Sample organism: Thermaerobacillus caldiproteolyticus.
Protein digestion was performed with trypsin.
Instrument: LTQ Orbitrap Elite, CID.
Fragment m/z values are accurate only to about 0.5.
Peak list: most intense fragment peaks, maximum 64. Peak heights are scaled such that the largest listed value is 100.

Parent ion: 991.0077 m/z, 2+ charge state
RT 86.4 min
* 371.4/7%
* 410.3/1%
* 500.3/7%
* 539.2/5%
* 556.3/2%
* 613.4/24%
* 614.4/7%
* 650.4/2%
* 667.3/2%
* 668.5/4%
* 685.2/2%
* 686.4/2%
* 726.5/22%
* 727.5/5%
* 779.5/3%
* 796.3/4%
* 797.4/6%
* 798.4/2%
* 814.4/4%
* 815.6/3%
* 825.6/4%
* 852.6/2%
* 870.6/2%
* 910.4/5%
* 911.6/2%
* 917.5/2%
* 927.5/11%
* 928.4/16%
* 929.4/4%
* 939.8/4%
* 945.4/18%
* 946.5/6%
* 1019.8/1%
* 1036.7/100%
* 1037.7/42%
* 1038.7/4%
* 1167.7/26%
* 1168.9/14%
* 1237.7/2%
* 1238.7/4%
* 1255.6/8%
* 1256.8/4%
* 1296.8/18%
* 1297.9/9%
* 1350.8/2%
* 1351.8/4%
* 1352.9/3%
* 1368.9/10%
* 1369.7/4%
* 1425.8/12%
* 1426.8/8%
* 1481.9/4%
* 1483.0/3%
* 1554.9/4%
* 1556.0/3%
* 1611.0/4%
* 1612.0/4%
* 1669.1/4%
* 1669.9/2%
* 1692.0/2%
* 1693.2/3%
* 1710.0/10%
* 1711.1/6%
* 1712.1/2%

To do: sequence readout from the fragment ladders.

The 2+ precursor ion, m/z 991.0077, has neutral mass 1980.001 Da.

y ions, from the C-terminus, starting at water plus a proton (19.018):
y? 371.4: +352.4 = residues left unassigned
y? 500.3: +128.9 = E
y? 613.4: +113.1 = L/I
y? 726.5: +113.1 = L/I
y? 825.6: +99.1 = V
y? 939.8: +114.2 = N
y? 1036.7: +96.9 = P
y? 1167.7: +131.0 = M
y? 1296.8: +129.1 = E
y? 1425.8: +129.0 = E
y? 1554.9: +129.1 = E
MH+ exceeds the last y ion by 426.1, corresponding to residues left unassigned

b ladder, read from the N-terminal end, beginning with a proton (1.007):
b? 556.3: +555.3 = residues left unassigned
b? 814.4: +258.1 = a gap consistent with E + E
b? 945.4: +131.0 = M
b? 1255.6: +310.2 = a gap that fits F + Y, or M(+15.99) + Y (order open)
b? 1368.9: +113.3 = L/I
b? 1481.9: +113.0 = L/I
b? 1611.0: +129.1 = E
b? 1710.0: +99.0 = V
What is left from the last b ion to MH+ less water: 253.0 = a gap that fits P + R (order open)

Together the steps give (426.1 Da)EEEMPNVLLEV(253.0 Da), with each open stretch written as its mass. Any L could be I.

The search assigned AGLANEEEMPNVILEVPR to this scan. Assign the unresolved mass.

- AGLAN: calculated 426.223, observed 426.1
- PR: calculated 253.154, observed 253.0
Its calculated mass is 1979.999 Da, and the precursor gives 1980.001.

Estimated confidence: very strong, 99%
Fragment matches:
1036.7: y9
1037.7: y9 M+1
1167.7: y10
613.4: y5
726.5: y6
1296.8: y11
945.4: b9
928.4: b9-NH3
1168.9: y10 M+1
1425.8: y12
927.5: b9-H2O
1710.0: b16
1368.9: b13
1297.9: y11 M+1
1426.8: y12 M+1
1255.6: b12
371.4: y3
500.3: y4
614.4: y5 M+1
797.4: b8-NH3
946.5: b9 M+1
1711.1: b16 M+1
727.5: y6 M+1
539.2: b6-NH3
1611.0: b15
668.5: b7-NH3
1612.0: b15 M+1
1256.8: b12 M+1
1554.9: y13
814.4: b8
1238.7: b12-NH3
796.3: b8-H2O
929.4: b9-NH3 M+1
1351.8: b13-NH3
1481.9: b14
825.6: y7
939.8: y8
1352.9: b13-NH3 M+1
1483.0: b14 M+1
1556.0: y13 M+1
1693.2: b16-H2O M+1
667.3: b7-H2O
1237.7: b12-H2O
1692.0: b16-H2O
556.3: b6
798.4: b8-NH3 M+1
410.3: b5-NH3